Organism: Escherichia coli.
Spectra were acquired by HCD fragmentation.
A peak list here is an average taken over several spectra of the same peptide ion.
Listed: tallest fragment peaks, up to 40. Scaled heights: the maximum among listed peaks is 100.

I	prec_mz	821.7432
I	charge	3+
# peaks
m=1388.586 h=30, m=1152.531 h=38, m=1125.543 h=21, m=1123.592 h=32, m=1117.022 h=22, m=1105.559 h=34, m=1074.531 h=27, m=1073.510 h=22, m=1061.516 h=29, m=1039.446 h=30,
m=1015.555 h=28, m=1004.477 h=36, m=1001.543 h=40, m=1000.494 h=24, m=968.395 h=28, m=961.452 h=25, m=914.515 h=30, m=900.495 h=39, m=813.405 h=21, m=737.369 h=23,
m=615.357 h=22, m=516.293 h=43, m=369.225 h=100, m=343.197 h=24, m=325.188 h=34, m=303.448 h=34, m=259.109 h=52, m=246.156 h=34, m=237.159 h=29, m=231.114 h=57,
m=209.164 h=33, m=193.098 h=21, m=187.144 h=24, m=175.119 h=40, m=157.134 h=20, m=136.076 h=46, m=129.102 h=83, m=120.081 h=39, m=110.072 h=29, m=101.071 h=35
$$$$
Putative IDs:
#1 ITQIYVDVEHILAGNASDYDAR (confidence 0.90)
Elemental formula: C108H167N29O37 | Intensity explained: 29% | Order not fixed by the main ion series: I1-Q3, Y5-I11, G14-D20
Explained peaks:
101.07  Q immonium
110.07  H immonium
136.08  Y immonium
175.12  y1
187.14  a2
246.16  y2
325.19  b3-H2O
343.20  b3
968.40  y9
1004.48  y18 2+
1039.45  y10
1152.53  y11